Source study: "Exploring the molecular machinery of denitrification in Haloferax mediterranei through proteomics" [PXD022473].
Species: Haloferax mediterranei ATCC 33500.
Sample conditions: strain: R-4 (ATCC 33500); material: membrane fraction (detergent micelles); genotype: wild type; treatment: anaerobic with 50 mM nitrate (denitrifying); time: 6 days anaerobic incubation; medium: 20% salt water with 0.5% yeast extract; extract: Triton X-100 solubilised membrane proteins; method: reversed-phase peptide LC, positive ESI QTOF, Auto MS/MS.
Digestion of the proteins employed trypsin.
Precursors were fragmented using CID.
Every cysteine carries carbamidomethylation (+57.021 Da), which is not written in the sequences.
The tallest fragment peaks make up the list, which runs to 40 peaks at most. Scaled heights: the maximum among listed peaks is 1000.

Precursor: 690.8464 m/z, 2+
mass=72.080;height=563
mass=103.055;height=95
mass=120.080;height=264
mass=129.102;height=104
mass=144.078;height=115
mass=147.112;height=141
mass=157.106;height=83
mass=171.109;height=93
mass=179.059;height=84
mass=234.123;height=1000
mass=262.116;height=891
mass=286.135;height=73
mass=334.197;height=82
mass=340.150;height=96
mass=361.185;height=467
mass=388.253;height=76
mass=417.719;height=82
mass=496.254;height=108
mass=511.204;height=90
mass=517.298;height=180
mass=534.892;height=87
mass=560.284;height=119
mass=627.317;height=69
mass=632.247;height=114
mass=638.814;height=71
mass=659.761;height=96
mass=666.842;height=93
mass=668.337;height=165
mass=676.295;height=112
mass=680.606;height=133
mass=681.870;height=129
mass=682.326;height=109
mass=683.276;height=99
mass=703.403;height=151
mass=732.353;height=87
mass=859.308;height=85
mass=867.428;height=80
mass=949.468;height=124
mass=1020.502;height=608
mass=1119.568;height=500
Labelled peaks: 147.11 y1, 388.25 y3, 517.30 y4, 703.40 y6, 417.72 y7^2+, 949.47 y8, 1020.50 y9, 1119.57 y10, 560.28 y10^2+, 262.12 b2, 361.19 b3, 129.10 y1-H2O, 234.12 a2, 682.33 precursor-NH3^2+, 72.08 immonium V, 120.08 immonium F
Assignment: NFVADMSVEQLK
Estimated confidence: 99%
Other contenders: n/a
PTMs: none
Monoisotopic mass: 1379.6755 Da
Share of listed intensity explained: 70%
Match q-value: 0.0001
Taxon: Haloferax mediterranei
Precursor neutral mass: 1379.678 Da
Order taken from the database: N1-F2, S7-V8, Q10-L11